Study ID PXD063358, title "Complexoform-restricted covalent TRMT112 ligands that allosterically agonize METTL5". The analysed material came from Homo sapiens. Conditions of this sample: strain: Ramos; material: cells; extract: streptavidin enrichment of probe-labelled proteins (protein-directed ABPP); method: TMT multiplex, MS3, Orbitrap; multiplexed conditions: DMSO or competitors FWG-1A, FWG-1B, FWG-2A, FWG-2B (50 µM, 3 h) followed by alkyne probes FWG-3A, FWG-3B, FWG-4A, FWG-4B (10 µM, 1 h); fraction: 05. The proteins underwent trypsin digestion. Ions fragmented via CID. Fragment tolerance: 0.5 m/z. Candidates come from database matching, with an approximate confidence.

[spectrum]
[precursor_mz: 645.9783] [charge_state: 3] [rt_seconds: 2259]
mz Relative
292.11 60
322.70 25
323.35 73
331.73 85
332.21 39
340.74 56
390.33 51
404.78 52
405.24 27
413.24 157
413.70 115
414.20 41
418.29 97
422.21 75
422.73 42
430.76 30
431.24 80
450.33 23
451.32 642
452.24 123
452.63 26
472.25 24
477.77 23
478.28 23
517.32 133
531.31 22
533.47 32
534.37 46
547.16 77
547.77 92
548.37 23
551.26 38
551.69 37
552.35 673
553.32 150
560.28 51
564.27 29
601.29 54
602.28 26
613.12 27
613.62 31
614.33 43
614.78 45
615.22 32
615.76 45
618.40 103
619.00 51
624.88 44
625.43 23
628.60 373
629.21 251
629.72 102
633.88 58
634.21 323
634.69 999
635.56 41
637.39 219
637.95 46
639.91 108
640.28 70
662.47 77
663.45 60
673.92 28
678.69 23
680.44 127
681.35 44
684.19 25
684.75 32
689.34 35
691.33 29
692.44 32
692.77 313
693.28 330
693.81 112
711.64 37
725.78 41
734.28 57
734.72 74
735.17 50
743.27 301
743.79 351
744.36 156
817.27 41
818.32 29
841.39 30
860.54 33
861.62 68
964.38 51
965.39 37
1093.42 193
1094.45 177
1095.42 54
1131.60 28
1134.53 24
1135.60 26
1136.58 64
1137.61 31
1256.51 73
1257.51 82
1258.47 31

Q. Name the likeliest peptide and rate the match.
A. M(ox)QQHFEFEYQTK(tmtpro) (fairly confident, 95%)

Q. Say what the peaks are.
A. y1 (451.32), y1 13C (452.24), y2-H2O (534.37), y2 (552.35), y2 13C (553.32), b9(2+) (628.60), y3 (680.44), y3 13C (681.35), b10(2+) (693.28), b11(2+) (743.79), b6 (817.27), b7 (964.38), b7 13C (965.39), b8 (1093.42), b9 (1256.51)

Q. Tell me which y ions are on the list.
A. y1, y2 and y3.

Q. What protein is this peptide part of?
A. Asparagine synthetase [glutamine-hydrolyzing] (ASNS, P08243), residues 84 to 95.

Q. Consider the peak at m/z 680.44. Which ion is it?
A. Ion: y3. m/z: 680.44. Corresponds to the last 3 residues (QTK), charge 1+.

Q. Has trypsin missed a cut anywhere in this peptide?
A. There are none.